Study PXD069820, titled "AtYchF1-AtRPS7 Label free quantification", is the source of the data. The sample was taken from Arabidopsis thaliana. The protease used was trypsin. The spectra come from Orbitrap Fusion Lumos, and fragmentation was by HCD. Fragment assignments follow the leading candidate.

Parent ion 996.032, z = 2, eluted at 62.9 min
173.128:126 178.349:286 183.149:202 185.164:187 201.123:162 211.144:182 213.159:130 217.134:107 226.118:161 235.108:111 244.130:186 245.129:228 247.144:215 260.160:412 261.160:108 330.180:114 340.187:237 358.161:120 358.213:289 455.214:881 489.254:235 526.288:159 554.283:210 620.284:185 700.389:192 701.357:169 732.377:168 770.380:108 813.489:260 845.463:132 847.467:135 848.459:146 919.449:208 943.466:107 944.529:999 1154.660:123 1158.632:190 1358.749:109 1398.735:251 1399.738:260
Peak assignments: y2 = 260.160 | b2 = 213.159 | b7 = 813.489 | b8 = 944.529 | b10 = 1154.660 | b12 = 1398.735 | a2 = 185.164 | int(PIE) = 340.187 | int(IED) = 358.161 | int(PFL) = 358.213 | int(PIED) = 455.214 | int(PFLM) = 489.254 | int(PIEDV) = 554.283 | b12 M+1 = 1399.738
Sequence: VLDKPFLMPIEDVFSIQ 90%
Modified residues: none
Backbone bonds with an ion: 6 of 16
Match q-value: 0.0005
Neutral mass: 1990.049 Da
Termini: one end was not made by the enzyme
Order taken from the database: V1-L2, D3-L7, P9-I10, E11-D12, V13-S15, I16-Q17